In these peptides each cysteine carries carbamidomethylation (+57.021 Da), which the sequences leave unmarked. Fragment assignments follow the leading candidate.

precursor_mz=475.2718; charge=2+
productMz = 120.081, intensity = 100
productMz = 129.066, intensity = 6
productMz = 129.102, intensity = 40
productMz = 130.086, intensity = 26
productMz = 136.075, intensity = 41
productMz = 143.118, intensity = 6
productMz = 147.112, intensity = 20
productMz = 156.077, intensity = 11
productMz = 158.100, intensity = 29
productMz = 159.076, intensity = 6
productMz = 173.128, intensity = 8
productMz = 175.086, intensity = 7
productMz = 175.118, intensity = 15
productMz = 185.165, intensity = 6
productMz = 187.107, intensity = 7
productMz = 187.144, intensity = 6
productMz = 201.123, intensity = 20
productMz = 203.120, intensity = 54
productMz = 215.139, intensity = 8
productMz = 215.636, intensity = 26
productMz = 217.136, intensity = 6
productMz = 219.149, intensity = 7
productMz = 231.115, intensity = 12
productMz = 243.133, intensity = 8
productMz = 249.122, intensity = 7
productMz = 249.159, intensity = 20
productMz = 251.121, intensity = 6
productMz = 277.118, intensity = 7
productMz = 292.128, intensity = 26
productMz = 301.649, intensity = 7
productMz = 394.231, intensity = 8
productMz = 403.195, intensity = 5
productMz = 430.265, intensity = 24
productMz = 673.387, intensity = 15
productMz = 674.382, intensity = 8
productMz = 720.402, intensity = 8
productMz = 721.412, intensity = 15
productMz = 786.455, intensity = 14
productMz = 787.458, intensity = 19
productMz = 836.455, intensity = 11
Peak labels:
147.112,y1 +K
673.387,y7
836.455,y8 +Y
129.102,y1-H2O
130.086,y1-NH3
201.123,y2-NH3
249.159,a2
136.075,imm Y
ID: IYGEVGLAK
P(correct): 80%
Not ruled out: none
Neutral mass: 948.529 Da

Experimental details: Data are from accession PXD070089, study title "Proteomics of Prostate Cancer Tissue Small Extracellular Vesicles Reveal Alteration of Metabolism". The biological material was derived from Mus musculus. Experimental condition: material: prostate tissue small extracellular vesicles; extract: ultracentrifugation with iodixanol density cushion. Protein digestion was performed with trypsin. Acquisition: HCD on Q Exactive HF.